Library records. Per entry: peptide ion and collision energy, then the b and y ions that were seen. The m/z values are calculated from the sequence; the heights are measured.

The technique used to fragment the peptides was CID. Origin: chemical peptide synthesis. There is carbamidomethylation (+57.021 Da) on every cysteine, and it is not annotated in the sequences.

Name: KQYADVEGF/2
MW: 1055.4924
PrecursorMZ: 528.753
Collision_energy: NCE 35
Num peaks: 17
166.086 23 y1
223.108 46 y2
257.161 3 b2
352.150 18 y3
353.182 3 b6(2+)
417.703 3 b7(2+)
420.224 11 b3
446.214 14 b8(2+)
451.219 14 y4
491.261 22 b4
566.246 14 y5
606.288 19 b5
637.283 9 y6
705.357 49 b6
800.346 12 y7
834.399 100 b7
891.421 47 b8

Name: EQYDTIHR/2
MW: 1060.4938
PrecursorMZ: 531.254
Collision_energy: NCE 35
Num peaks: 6
312.178 40 y2
402.704 40 y6(2+)
425.262 20 y3
526.310 40 y4
641.337 40 y5
804.400 100 y6

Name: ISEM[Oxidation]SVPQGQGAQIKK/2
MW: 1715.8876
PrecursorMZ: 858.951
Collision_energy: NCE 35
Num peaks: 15
477.201 2 b4
516.350 2 y4
527.804 2 y10(2+)
564.233 1 b5
644.409 4 y6
663.302 5 b6
694.372 5 y13(2+)
758.893 4 y14(2+)
802.409 2 y15(2+)
829.489 7 y8
1054.600 100 y10
1073.493 1 b10
1153.669 4 y11
1240.701 3 y12
1442.694 2 b14

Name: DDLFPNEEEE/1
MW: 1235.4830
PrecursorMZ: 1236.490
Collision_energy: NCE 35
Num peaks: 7
746.284 100 y6
831.352 8 b7
893.352 24 y7
960.395 12 b8
1006.436 5 y8
1089.437 24 b9
1121.463 2 y9

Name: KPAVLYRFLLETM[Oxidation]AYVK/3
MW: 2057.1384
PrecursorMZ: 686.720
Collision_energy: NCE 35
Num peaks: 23
226.155 1 b2
396.261 1 b4
409.245 1 y3
480.282 2 y4
509.345 3 b5
544.834 2 b9(2+)
601.376 5 b10(2+)
627.317 3 y5
665.898 59 b11(2+)
672.408 5 b6
728.365 5 y6
775.408 11 y12(2+)
789.939 3 b13(2+)
825.458 9 b14(2+)
831.950 15 y13(2+)
857.407 3 y7
881.484 20 y14(2+)
906.990 10 b15(2+)
917.003 31 y15(2+)
956.524 12 b16(2+)
965.529 100 y16(2+)
970.491 4 y8
1088.661 1 b9

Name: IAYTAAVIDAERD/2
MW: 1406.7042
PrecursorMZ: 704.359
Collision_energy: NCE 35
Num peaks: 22
290.146 10 y2
348.192 4 b3
419.188 12 y3
449.239 7 b4
490.226 24 y4
520.277 21 b5
591.314 25 b6
605.253 70 y5
612.299 12 y11(2+)
637.841 82 b12(2+)
690.382 35 b7
718.337 100 y6
803.466 36 b8
817.405 58 y7
888.442 77 y8
918.493 14 b9
959.479 25 y9
989.530 9 b10
1060.527 17 y10
1118.573 12 b11
1223.590 11 y11
1294.627 1 y12

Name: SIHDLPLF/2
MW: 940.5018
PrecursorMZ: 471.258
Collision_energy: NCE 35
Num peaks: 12
166.086 57 y1
201.123 3 b2
279.170 6 y2
332.177 6 b6(2+)
371.200 2 y6(2+)
376.223 19 y3
388.719 28 b7(2+)
453.209 15 b4
489.307 2 y4
566.293 23 b5
663.346 7 b6
776.430 100 b7

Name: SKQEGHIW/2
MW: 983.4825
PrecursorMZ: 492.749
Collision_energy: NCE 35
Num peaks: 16
205.097 29 y1
216.134 3 b2
318.181 33 y2
334.162 51 b6(2+)
344.193 1 b3
385.185 3 y6(2+)
390.704 69 b7(2+)
449.233 2 y7(2+)
455.240 4 y3
473.235 6 b4
512.262 8 y4
530.257 3 b5
641.304 5 y5
667.316 100 b6
769.363 5 y6
780.400 53 b7

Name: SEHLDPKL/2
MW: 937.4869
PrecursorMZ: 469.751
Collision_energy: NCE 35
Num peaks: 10
260.197 2 y2
354.141 3 b3
357.250 87 y3
361.713 6 y6(2+)
404.203 10 b7(2+)
582.252 100 b5
585.361 2 y5
679.305 1 b6
722.420 1 y6
807.400 1 b7

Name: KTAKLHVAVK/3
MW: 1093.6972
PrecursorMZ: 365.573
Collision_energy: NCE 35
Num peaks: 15
147.113 10 y1
277.176 7 y5(2+)
317.218 7 y3
333.719 10 y6(2+)
340.216 7 b6(2+)
389.750 3 b7(2+)
397.766 10 y7(2+)
416.287 17 y4
425.269 7 b8(2+)
429.282 3 b4
433.285 17 y8(2+)
474.803 55 b9(2+)
483.808 100 y9(2+)
553.346 3 y5
666.430 3 y6

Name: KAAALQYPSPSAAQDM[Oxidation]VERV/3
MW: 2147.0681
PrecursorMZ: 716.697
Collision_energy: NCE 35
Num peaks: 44
274.187 24 y2
342.214 4 b4
373.713 2 b7(2+)
403.230 26 y3
422.240 6 b8(2+)
446.713 7 y7(2+)
455.298 17 b5
465.756 7 b9(2+)
482.232 15 y8(2+)
502.298 17 y4
514.282 6 b10(2+)
517.750 9 y9(2+)
557.798 9 b11(2+)
561.266 2 y10(2+)
583.356 28 b6
593.317 24 b12(2+)
609.793 94 y11(2+)
628.835 26 b13(2+)
649.334 20 y5
653.309 9 y12(2+)
692.865 80 b14(2+)
701.835 78 y13(2+)
746.420 54 b7
750.378 26 b15(2+)
764.361 46 y6
783.367 41 y14(2+)
823.896 22 b16(2+)
843.472 2 b8
847.396 11 y15(2+)
873.430 52 b17(2+)
892.419 39 y7
903.938 4 y16(2+)
930.504 63 b9
937.951 100 b18(2+)
939.457 11 y17(2+)
963.456 28 y8
1010.494 4 y19(2+)
1016.002 35 b19(2+)
1034.494 7 y9
1114.589 6 b11
1121.526 6 y10
1185.626 7 b12
1218.578 7 y11
1256.663 7 b13

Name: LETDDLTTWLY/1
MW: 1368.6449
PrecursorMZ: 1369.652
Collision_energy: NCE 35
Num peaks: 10
574.235 5 b5
683.340 1 y5
687.320 5 b6
788.367 8 b7
796.424 4 y6
889.415 11 b8
911.451 2 y7
1075.494 84 b9
1127.526 6 y9
1188.578 100 b10

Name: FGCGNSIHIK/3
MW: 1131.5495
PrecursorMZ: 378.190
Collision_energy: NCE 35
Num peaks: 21
147.113 8 y1
199.132 3 y3(2+)
205.097 22 b2
255.674 4 y4(2+)
260.197 10 y2
299.190 9 y5(2+)
356.211 6 y6(2+)
365.128 10 b3
384.722 3 y7(2+)
397.256 25 y3
422.149 2 b4
437.187 9 b8(2+)
464.737 100 y8(2+)
493.248 83 y9(2+)
493.729 43 b9(2+)
510.340 12 y4
536.192 3 b5
597.372 10 y5
623.224 6 b6
711.415 2 y6
768.436 6 y7

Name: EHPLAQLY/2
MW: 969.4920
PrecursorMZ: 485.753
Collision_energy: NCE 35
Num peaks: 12
182.081 55 y1
267.109 4 b2
295.165 39 y2
338.674 4 b6(2+)
395.216 58 b7(2+)
423.224 7 y3
477.246 24 b4
494.261 1 y4
548.283 10 b5
676.341 50 b6
704.398 6 y6
789.425 100 b7